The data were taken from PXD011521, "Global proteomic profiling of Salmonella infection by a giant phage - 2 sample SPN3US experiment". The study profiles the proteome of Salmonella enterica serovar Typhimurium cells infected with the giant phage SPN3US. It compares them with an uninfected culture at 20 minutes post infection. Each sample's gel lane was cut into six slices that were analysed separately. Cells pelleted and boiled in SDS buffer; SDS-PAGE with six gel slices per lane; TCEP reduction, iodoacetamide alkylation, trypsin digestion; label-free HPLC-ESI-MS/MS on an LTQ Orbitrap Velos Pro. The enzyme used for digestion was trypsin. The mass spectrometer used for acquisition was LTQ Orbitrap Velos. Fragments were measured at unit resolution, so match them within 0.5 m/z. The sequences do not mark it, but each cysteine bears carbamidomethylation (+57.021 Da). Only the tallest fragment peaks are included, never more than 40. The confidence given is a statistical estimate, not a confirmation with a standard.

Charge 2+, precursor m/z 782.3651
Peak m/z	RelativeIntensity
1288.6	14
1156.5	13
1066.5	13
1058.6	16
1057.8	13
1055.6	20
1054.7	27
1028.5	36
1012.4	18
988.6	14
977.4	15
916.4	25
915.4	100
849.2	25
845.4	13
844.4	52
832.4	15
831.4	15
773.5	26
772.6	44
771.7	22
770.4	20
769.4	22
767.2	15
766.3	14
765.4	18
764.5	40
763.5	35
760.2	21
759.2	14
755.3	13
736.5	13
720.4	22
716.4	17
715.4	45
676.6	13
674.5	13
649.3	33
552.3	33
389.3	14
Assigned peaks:
y7 915.4
y6 844.4
y5 715.4
y8 1028.5
b5 649.3
y4 552.3
y7 M+1 916.4
b6 720.4
b8 1012.4
y5 M+1 716.4
b7-H2O 831.4
b10 1288.6
y3 389.3
y9 1156.5
y6 M+1 845.4
Peptide: YDEQLAEYYLTR
Probability correct: 0.99
Modifications: none; Theoretical neutral mass: 1562.7253 Da; Error: -6.2 ppm; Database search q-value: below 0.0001; Neutral mass: 1562.716 Da; Order not fixed by the main ion series: Y1-E3, T11-R12